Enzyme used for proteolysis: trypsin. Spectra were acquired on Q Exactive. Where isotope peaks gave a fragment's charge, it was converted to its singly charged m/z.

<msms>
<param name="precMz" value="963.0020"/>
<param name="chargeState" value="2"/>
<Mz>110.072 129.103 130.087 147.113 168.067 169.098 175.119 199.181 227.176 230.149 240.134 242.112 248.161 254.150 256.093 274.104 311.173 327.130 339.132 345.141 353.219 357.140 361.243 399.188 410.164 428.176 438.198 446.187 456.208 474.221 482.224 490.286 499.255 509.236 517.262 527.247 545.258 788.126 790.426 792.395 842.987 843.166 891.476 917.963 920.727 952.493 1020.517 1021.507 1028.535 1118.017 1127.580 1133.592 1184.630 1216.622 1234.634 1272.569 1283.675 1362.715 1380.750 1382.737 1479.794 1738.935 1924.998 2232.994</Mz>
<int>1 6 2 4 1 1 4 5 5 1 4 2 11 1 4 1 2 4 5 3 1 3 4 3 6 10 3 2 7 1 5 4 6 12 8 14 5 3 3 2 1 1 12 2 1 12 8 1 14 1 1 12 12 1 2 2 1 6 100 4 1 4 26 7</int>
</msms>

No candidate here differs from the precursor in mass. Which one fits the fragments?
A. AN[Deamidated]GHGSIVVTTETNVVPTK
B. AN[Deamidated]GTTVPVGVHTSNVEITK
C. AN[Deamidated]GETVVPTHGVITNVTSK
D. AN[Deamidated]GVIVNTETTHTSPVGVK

Answer: B, AN[Deamidated]GTTVPVGVHTSNVEITK. Count the b and y ions that match: 3 for A, 15 for B, 2 for C and 2 for D.

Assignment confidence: 0.95
Assigned peaks: 147.11 is y1, 248.16 is y2, 361.24 is y3, 490.29 is y4, 790.43 is y7, 891.48 is y8, 1028.54 is y9, 1184.63 is y11, 1283.68 is y12, 1380.75 is y13, 1479.79 is y14, 1738.94 is y17, 345.14 is b4, 446.19 is b5, 545.26 is b6, 129.10 is y1-H2O, 130.09 is y1-NH3, 230.15 is y2-H2O, 1362.72 is y13-H2O, 327.13 is b4-H2O, 428.18 is b5-H2O, 527.25 is b6-H2O, 517.26 is a6, 1925.00 is parent, 254.15 is internal PVG, 256.09 is internal N[Deamidated]GT-H2O, 274.10 is internal N[Deamidated]GT, 353.22 is internal VPVG, 110.07 is imm. H